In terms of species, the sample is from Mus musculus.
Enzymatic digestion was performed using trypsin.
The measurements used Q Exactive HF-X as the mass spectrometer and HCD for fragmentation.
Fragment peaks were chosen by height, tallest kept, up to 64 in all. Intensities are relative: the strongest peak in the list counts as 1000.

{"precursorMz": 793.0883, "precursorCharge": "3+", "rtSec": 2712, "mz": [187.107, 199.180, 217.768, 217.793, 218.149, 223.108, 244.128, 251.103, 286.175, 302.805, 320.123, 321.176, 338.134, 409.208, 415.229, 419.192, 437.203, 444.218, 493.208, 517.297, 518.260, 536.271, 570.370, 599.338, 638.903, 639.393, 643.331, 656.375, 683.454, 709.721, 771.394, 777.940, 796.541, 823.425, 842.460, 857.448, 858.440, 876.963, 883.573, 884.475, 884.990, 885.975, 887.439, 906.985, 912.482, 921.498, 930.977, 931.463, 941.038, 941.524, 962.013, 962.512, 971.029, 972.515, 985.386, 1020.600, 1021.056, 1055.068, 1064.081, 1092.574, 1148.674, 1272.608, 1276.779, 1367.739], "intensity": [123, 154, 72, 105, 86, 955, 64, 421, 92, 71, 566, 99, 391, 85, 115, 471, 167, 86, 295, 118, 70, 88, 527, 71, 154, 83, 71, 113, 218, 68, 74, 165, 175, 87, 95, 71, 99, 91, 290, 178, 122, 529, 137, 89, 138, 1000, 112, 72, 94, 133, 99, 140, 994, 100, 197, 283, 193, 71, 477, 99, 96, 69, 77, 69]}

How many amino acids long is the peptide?
21 amino acid residues.

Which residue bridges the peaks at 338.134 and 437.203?
The gap amounts to 99.069; the matching residue is valine (V) at residue mass 99.068.

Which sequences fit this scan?
1. SYSVVASEYDKQHSILPARVK, probability 0.99

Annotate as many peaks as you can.
y5 (570.370), y6 (683.454), y7 (796.541), y8 (883.573), y11 (1276.779), y11(2+) (638.903), y13(2+) (777.940), y14(2+) (842.460), y15(2+) (885.975), y16(2+) (921.498), y17(2+) (971.029), y19(2+) (1064.081), y19(3+) (709.721), b2 (251.103), b3 (338.134), b4 (437.203), b5 (536.271), y15-H2O(2+) (876.963), y16-H2O(2+) (912.482), y17-H2O(2+) (962.013), y17-NH3(2+) (962.512), y19-H2O(2+) (1055.068), b3-H2O (320.123), b4-H2O (419.192), b5-H2O (518.260), a2 (223.108), a4 (409.208), internal-SV (187.107), internal-DK (244.128), internal-SVV (286.175)